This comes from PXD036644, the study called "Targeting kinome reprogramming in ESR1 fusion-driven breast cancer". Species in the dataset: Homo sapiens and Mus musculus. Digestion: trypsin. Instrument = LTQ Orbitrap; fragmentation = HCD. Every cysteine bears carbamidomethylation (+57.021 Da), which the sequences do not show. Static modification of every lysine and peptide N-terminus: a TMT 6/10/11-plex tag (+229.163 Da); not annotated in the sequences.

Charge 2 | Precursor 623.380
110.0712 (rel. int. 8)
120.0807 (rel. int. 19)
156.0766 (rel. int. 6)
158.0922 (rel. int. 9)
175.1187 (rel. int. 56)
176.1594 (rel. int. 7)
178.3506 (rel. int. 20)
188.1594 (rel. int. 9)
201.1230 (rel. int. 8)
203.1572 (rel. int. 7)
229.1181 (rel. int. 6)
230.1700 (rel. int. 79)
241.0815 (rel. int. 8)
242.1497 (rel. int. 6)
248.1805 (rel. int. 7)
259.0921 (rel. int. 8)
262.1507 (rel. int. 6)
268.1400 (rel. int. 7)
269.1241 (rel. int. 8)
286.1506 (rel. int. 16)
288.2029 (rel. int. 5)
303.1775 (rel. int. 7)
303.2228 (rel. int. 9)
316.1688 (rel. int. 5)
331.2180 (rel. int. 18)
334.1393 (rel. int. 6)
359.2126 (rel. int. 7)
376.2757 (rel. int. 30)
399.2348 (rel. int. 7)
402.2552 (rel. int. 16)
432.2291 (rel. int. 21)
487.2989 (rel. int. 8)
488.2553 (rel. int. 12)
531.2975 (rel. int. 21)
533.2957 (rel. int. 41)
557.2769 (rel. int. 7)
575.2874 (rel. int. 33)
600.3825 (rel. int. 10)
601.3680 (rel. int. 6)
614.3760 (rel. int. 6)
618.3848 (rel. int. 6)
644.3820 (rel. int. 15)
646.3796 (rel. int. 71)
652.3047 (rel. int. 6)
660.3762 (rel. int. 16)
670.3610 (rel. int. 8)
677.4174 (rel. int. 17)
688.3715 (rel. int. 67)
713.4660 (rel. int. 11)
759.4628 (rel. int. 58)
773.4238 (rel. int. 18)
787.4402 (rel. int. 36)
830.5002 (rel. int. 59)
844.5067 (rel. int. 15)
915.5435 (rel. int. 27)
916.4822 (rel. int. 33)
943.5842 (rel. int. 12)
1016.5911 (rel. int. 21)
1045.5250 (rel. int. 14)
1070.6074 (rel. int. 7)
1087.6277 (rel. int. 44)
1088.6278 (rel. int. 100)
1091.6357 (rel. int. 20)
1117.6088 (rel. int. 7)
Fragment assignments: y1 175.12; y2 303.18; y4 487.30; y5 600.38; y6 713.47; y7 844.51; y8 915.54; b1 331.22; b2 402.26; b3 533.30; b4 646.38; b5 759.46; b6 830.50; b7 943.58; y1-NH3 158.09; y2-NH3 286.15; y3-NH3 399.23; a1 303.22; a4 618.38; precursor-H2O^2 614.38; internal AML 316.17; cleaved tag 230.17
Suggested sequence: TAMLLALQR, firm
Modified residues: only the fixed ones; Molecular formula: C52[13C]4H101N14[15N]O14S; Precursor neutral mass: 1244.745 Da